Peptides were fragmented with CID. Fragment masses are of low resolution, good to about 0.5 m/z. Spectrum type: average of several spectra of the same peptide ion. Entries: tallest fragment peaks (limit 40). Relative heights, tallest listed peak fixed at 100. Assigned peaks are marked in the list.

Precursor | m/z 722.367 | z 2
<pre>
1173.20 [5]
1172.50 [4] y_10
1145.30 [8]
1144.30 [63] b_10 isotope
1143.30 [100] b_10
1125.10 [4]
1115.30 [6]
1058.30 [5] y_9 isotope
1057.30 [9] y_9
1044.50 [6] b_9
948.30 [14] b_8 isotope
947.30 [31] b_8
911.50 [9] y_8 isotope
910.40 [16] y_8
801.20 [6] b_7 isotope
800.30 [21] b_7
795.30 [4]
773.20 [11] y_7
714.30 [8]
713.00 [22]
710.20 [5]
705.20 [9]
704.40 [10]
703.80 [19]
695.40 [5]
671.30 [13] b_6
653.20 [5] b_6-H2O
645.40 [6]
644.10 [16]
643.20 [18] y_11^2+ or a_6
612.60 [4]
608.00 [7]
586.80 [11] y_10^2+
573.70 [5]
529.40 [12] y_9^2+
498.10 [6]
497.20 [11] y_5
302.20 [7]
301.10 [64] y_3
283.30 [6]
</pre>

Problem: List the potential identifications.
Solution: SALDFHEFPVPGK [firm]

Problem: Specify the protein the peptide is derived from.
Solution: NADP-dependent malic enzyme (maeB, P76558), residues 8 to 20.

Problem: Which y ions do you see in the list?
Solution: y3, y5, y7, y8, y9 and y10.